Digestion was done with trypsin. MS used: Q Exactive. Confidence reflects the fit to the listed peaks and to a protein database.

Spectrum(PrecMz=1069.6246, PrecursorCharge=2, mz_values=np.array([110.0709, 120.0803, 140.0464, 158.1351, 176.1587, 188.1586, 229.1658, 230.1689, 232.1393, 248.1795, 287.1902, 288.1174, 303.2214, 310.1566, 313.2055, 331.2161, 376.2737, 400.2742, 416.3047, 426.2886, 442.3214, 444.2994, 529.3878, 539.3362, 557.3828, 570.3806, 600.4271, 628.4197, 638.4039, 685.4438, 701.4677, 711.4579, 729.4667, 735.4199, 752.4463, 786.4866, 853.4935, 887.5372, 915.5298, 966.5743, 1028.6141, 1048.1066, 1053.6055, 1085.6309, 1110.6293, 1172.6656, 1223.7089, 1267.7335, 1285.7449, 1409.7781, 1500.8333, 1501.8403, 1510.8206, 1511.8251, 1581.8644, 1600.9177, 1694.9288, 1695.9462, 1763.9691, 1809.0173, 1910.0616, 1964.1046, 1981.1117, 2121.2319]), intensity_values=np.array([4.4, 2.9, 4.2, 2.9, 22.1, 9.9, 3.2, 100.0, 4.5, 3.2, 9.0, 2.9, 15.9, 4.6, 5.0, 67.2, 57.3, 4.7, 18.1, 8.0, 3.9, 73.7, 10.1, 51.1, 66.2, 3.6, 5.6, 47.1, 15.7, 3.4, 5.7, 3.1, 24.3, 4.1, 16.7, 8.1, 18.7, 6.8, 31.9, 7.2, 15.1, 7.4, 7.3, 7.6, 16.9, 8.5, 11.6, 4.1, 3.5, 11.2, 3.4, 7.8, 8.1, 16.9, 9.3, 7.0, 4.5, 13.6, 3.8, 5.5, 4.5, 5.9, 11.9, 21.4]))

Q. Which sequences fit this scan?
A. [TMT6plex]-TILATGELGSLTNVYK[TMT6plex] [0.99]

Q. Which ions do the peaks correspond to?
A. 230.1689 whole tag, 288.1174 int TGE, 303.2214 a1, 331.2161 b1, 376.2737 y1, 416.3047 a2, 426.2886 b2-H2O, 444.2994 b2, 529.3878 a3, 539.3362 y2, 557.3828 b3, 600.4271 a4, 628.4197 b4, 638.4039 y3, 701.4677 a5, 711.4579 b5-H2O, 729.4667 b5, 735.4199 y4-NH3, 752.4463 y4, 786.4866 b6, 853.4935 y5, 887.5372 a7, 915.5298 b7, 966.5743 y6, 1028.6141 b8, 1053.6055 y7, 1085.6309 b9, 1110.6293 y8, 1172.6656 b10, 1223.7089 y9, 1267.7335 b11-H2O, 1285.7449 b11, 1409.7781 y11, 1500.8333 b13, 1510.8206 y12, 1581.8644 y13, 1694.9288 y14

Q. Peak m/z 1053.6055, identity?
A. At m/z 1053.6055: y7, corresponding to the last 7 residues (SLTNVYK), charge 1+.

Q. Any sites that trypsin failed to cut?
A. No site was missed.

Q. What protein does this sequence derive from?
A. Deoxyribose-phosphate aldolase (NEMVEDRAFT_v1g235129, A7S9A2), residues 192 to 207.